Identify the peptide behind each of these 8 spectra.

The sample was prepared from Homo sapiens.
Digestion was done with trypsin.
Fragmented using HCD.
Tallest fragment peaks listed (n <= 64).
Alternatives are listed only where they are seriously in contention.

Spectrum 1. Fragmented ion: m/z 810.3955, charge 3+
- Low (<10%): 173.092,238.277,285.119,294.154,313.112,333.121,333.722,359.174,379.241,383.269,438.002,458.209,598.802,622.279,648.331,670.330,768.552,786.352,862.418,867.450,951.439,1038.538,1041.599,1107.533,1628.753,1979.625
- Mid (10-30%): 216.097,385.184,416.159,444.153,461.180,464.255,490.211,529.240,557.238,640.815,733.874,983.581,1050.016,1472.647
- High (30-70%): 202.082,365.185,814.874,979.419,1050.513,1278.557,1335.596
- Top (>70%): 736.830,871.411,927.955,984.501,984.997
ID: AGSNMLLIGVHGPTTPC[Carbamidomethyl]EEVSMK isolated at M+1
Estimated confidence: probable, 90%
Also possible: none
Ion assignments:
m/z 365.19: y3
m/z 464.26: y4
m/z 979.42: y8
m/z 490.21: y8 2+
m/z 1278.56: y11
m/z 1335.60: y12
m/z 1472.65: y13
m/z 736.83: y13 2+
m/z 786.35: y14 2+
m/z 1628.75: y15
m/z 814.87: y15 2+
m/z 871.41: y16 2+
m/z 927.96: y17 2+
m/z 984.50: y18 2+
m/z 1050.02: y19 2+
m/z 216.10: b3
m/z 461.18: b5
m/z 862.42: y16-H2O 2+
m/z 313.11: b4-NH3
m/z 444.15: b5-NH3
m/z 557.24: b6-NH3
m/z 670.33: b7-NH3
m/z 202.08: int SN
m/z 294.15: int GVH
m/z 333.12: int SNM
m/z 359.17: int NML
m/z 985.00: y18 2+ isotope
m/z 1050.51: y19 2+ isotope

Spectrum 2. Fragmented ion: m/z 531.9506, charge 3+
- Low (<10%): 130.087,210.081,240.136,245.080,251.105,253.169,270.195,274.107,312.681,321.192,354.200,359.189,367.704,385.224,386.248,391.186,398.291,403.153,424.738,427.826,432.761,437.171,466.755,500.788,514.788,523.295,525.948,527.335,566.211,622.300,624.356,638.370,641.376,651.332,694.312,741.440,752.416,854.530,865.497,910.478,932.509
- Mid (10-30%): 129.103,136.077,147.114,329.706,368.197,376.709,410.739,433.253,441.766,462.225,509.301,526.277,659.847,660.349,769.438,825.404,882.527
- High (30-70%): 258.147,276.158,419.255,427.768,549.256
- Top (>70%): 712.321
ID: LRKENQIYSADEK
Estimated confidence: confident, 99%
Also possible: none
Ion assignments:
m/z 147.11: y1
m/z 276.16: y2
m/z 391.19: y3
m/z 462.23: y4
m/z 549.26: y5
m/z 712.32: y6
m/z 825.40: y7
m/z 270.20: b2
m/z 398.29: b3
m/z 527.34: b4
m/z 641.38: b5
m/z 321.19: b5 2+
m/z 769.44: b6
m/z 385.22: b6 2+
m/z 882.53: b7
m/z 441.77: b7 2+
m/z 523.30: b8 2+
m/z 659.85: b11 2+
m/z 129.10: y1-H2O
m/z 130.09: y1-NH3
m/z 258.15: y2-H2O
m/z 694.31: y6-H2O
m/z 253.17: b2-NH3
m/z 624.36: b5-NH3
m/z 312.68: b5-NH3 2+
m/z 752.42: b6-NH3
m/z 376.71: b6-NH3 2+
m/z 865.50: b7-NH3
m/z 432.76: b7-H2O 2+
m/z 433.25: b7-NH3 2+
m/z 514.79: b8-NH3 2+
m/z 651.33: b11-NH3 2+
m/z 741.44: a6
m/z 854.53: a7
m/z 525.95: prec-H2O 3+
m/z 526.28: prec-NH3 3+
m/z 245.08: int DE
m/z 251.11: int YS
m/z 274.11: int SAD
m/z 403.15: int SADE
m/z 437.17: int YSAD
m/z 136.08: immonium Y
m/z 660.35: b11 2+ isotope

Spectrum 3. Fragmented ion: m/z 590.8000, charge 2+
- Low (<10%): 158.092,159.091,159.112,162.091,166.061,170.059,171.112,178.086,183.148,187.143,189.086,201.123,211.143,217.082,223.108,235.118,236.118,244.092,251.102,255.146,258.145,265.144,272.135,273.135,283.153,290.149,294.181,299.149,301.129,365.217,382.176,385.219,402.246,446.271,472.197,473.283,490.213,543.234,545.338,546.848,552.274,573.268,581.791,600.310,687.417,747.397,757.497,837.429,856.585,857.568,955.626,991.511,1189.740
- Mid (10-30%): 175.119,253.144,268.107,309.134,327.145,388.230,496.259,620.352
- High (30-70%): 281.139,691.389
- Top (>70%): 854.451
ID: [Acetyl]-FHYAFALNR
Estimated confidence: confident, 99%
Also possible: none
Ion assignments:
m/z 175.12: y1
m/z 402.25: y3
m/z 473.28: y4
m/z 620.35: y5
m/z 691.39: y6
m/z 854.45: y7
m/z 991.51: y8
m/z 496.26: y8 2+
m/z 327.15: b2
m/z 490.21: b3
m/z 158.09: y1-NH3
m/z 272.14: y2-NH3
m/z 385.22: y3-NH3
m/z 837.43: y7-NH3
m/z 309.13: b2-H2O
m/z 472.20: b3-H2O
m/z 543.23: b4-H2O
m/z 162.09: a1
m/z 299.15: a2
m/z 581.79: prec-H2O 2+
m/z 273.14: int HY-CO
m/z 290.15: int AFA
m/z 301.13: int HY
m/z 382.18: int YAF

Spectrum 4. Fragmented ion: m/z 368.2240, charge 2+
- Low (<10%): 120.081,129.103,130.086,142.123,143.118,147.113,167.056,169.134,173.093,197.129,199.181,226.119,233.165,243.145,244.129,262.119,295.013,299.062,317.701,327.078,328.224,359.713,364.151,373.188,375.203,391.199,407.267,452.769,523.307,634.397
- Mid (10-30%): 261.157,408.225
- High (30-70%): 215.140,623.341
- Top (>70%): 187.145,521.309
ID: TLIFNK
Estimated confidence: confident, 98%
Also possible: none
Ion assignments:
m/z 147.11: y1
m/z 261.16: y2
m/z 408.23: y3
m/z 521.31: y4
m/z 634.40: y5
m/z 317.70: y5 2+
m/z 215.14: b2
m/z 328.22: b3
m/z 129.10: y1-H2O
m/z 130.09: y1-NH3
m/z 243.15: y2-H2O
m/z 244.13: y2-NH3
m/z 391.20: y3-NH3
m/z 197.13: b2-H2O
m/z 187.15: a2
m/z 359.71: prec-NH3 2+
m/z 262.12: int FN
m/z 375.20: int IFN
m/z 120.08: immonium F

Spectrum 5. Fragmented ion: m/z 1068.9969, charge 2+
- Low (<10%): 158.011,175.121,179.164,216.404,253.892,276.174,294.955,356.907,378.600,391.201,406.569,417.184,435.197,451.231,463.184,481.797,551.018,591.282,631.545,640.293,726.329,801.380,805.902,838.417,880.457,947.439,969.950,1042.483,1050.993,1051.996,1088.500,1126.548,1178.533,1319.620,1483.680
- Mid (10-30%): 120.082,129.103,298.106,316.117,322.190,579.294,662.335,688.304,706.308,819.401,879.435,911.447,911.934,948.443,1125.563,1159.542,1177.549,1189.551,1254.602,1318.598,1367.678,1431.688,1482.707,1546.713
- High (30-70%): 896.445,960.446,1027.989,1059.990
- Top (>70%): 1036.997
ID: EADFKDLETQPHM[Oxidation]QEFR
Estimated confidence: confident, 99%
Also possible: none
Ion assignments:
m/z 175.12: y1
m/z 322.19: y2
m/z 451.23: y3
m/z 579.29: y4
m/z 726.33: y5
m/z 960.45: y7
m/z 1088.50: y8
m/z 1189.55: y9
m/z 1318.60: y10
m/z 1431.69: y11
m/z 1546.71: y12
m/z 911.45: y14 2+
m/z 316.12: b3
m/z 463.18: b4
m/z 591.28: b5
m/z 706.31: b6
m/z 819.40: b7
m/z 948.44: b8
m/z 1177.55: b10
m/z 662.34: y5-CH4SO
m/z 896.45: y7-CH4SO
m/z 1254.60: y10-CH4SO
m/z 1367.68: y11-CH4SO
m/z 1482.71: y12-CH4SO
m/z 298.11: b3-H2O
m/z 688.30: b6-H2O
m/z 801.38: b7-H2O
m/z 1159.54: b10-H2O
m/z 1037.00: prec-CH4SO 2+
m/z 1059.99: prec-H2O 2+
m/z 276.17: int FK
m/z 391.20: int DFK
m/z 120.08: immonium F

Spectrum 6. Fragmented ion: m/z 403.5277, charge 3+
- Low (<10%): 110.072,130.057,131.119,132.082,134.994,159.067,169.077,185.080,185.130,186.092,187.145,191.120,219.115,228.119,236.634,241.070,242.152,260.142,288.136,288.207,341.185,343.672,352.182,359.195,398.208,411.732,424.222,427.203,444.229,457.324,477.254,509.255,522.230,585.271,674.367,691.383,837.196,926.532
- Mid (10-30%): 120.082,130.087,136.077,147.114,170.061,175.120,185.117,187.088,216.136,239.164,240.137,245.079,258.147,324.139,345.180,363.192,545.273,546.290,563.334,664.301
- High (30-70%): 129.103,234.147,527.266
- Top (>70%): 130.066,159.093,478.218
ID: KEWTWDESK
Estimated confidence: confident, 99%
Also possible: none
Ion assignments:
m/z 147.11: y1
m/z 234.15: y2
m/z 363.19: y3
m/z 478.22: y4
m/z 664.30: y5
m/z 258.15: b2
m/z 444.23: b3
m/z 545.27: b4
m/z 129.10: y1-H2O
m/z 130.09: y1-NH3
m/z 216.14: y2-H2O
m/z 345.18: y3-H2O
m/z 324.14: y5-NH3 2+
m/z 240.14: b2-H2O
m/z 427.20: b3-NH3
m/z 527.27: b4-H2O
m/z 245.08: int DE
m/z 260.14: int WT-CO
m/z 288.14: int WT
m/z 159.09: immonium W

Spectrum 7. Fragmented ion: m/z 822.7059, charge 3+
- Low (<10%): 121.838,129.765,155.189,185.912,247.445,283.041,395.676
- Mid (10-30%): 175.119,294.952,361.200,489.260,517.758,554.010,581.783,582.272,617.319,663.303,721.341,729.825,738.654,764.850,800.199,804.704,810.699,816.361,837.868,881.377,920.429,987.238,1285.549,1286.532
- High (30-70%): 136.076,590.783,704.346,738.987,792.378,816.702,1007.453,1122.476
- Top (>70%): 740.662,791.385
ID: QAATHVSLDQEYDSESSQQWR isolated at M+1
Estimated confidence: probable, 90%
Also possible: none
Ion assignments:
m/z 175.12: y1
m/z 361.20: y2
m/z 489.26: y3
m/z 617.32: y4
m/z 704.35: y5
m/z 791.39: y6
m/z 920.43: y7
m/z 1007.45: y8
m/z 1122.48: y9
m/z 1285.55: y10
m/z 590.78: b11 2+
m/z 729.83: b13 2+
m/z 837.87: b15 2+
m/z 881.38: b16 2+
m/z 517.76: b10-NH3 2+
m/z 581.78: b11-H2O 2+
m/z 582.27: b11-NH3 2+
m/z 663.30: b12-H2O 2+
m/z 816.36: prec-H2O 3+
m/z 816.70: prec-NH3 3+
m/z 136.08: immonium Y

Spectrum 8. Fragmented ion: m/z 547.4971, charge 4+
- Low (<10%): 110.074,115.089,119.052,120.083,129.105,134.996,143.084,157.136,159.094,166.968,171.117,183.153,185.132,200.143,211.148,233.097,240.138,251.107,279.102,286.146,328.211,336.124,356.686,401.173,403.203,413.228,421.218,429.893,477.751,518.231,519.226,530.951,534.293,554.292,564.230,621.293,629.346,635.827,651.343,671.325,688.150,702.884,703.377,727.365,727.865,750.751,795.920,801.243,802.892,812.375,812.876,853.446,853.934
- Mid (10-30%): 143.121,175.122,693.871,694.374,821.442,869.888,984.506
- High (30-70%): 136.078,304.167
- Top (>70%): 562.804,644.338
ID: [Carbamyl]-YDGFDC[Carbamidomethyl]VYGLELHRDER
Estimated confidence: probable, 90%
Also possible: none
Ion assignments:
m/z 175.12: y1
m/z 304.17: y2
m/z 356.69: y5 2+
m/z 413.23: y6 2+
m/z 477.75: y7 2+
m/z 534.29: y8 2+
m/z 562.80: y9 2+
m/z 644.34: y10 2+
m/z 429.89: y10 3+
m/z 693.87: y11 2+
m/z 554.29: y9-NH3 2+
m/z 635.83: y10-NH3 2+
m/z 143.12: int GL-CO
m/z 171.12: int GL
m/z 110.07: immonium H
m/z 120.08: immonium F
m/z 136.08: immonium Y
m/z 694.37: y11 2+ isotope